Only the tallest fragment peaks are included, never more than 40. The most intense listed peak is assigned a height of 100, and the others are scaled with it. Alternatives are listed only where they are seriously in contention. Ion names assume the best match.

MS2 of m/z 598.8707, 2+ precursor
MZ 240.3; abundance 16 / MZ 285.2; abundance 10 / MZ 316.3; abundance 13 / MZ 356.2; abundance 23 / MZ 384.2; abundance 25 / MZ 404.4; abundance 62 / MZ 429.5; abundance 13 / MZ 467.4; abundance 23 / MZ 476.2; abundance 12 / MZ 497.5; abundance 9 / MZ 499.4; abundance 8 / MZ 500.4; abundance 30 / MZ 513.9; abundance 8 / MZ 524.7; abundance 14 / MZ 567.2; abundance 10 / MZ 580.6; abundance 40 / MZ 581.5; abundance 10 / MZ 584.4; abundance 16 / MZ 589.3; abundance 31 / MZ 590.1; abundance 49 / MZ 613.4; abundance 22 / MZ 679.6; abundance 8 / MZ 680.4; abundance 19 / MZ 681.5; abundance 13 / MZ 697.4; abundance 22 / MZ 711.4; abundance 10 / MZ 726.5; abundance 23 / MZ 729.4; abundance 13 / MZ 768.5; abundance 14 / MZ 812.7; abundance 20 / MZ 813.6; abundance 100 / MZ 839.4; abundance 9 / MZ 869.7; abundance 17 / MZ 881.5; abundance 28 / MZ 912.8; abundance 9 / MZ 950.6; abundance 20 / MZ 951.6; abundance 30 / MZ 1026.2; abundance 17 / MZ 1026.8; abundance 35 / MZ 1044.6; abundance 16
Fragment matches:
y2 +YK[Label:13C(6)]: 316.3
y4 +AL: 500.4
y5 +L: 613.4
y6 +L: 726.5
y7 +S: 813.6
y9 +NV: 1026.8
y9^2+: 513.9
b3 +VAN: 285.2
b4 +V: 384.2
b6 +SL: 584.4
b7 +L: 697.4
b8 +A: 768.5
b9 +L: 881.5
b10 +Y: 1044.6
b6-NH3: 567.2
b7-NH3: 680.4
a4: 356.2
precursor-H2O^2+: 590.1
Potential peptides:
#1 VANVSLLALYK[Label:13C(6)] - almost certain
Modified residues: a heavy SILAC label on K11 | Intensity explained: 54% | Protein match: Small ribosomal subunit protein uS12 (Rps23, P62267) | Protein positions: 125-135 | Measured neutral mass: 1195.727 Da | Residues the ladder does not order: V1-A2

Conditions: The sample originates from Mus musculus. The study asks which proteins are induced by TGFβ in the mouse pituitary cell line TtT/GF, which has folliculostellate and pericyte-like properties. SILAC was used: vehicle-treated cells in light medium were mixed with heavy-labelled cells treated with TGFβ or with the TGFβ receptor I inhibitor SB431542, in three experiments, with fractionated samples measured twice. Recorded for this sample: strain: TtT/GF; material: cultured cells; silac mix: vehicle (light) and SB431542 TGFβ receptor I inhibitor (heavy); fraction: fraction 15. Cleaved with trypsin. The mass spectrometer was LTQ Orbitrap. Expect fragment mass errors of up to 0.5 m/z.